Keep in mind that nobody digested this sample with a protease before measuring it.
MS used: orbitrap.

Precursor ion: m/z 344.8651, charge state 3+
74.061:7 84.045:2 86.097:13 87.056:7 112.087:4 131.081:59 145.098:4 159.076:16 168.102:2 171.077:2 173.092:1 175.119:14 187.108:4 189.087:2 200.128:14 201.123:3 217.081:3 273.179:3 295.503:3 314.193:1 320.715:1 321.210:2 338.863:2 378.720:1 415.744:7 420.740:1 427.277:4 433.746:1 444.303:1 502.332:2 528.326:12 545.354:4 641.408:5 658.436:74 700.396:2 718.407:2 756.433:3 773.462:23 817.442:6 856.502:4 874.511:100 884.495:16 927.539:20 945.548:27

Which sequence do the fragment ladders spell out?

The precursor sits at m/z 344.8651 with charge 3+, so the neutral mass is 1031.573 Da.

y series read C-terminus first; origin at water plus a proton (19.018):
y1 175.119: +156.101 = R
y3 444.303: +269.184 = possibly L/I + R
y4 545.354: +101.051 = T
y5 658.436: +113.082 = L/I
y6 773.462: +115.026 = D
y7 874.511: +101.049 = T
y8 945.548: +71.037 = A
Mass difference, last y ion to MH+: 87.03 = S

Sequence with mass gaps: SATDLT<gap 269.184>R. L = Leu or Ile.

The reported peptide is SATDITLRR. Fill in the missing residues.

The gap of 269.184 is LR, calculated 269.185.
The peptide's calculated mass is 1031.572 Da.

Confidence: 99%
Ion assignments: [(74.061, "imm T"), (86.097, "imm L/I"), (112.087, "imm R-NH3"), (131.081, "a(2)"), (145.098, "int. AT-CO"), (159.076, "b(2)"), (173.092, "int. AT"), (175.119, "y(1)"), (189.087, "int. TD-CO"), (217.081, "int. TD"), (273.179, "y(4)++"), (314.193, "y(2)-NH3"), (320.715, "y(5)-H2O++"), (321.210, "y(5)-NH3++"), (338.863, "precursor-H2O+++"), (378.720, "y(6)-NH3++"), (427.277, "y(3)-NH3"), (444.303, "y(3)"), (528.326, "y(4)-NH3"), (545.354, "y(4)"), (641.408, "y(5)-NH3"), (658.436, "y(5)"), (756.433, "y(6)-NH3"), (773.462, "y(6)"), (856.502, "y(7)-H2O"), (874.511, "y(7)"), (927.539, "y(8)-H2O"), (945.548, "y(8)")]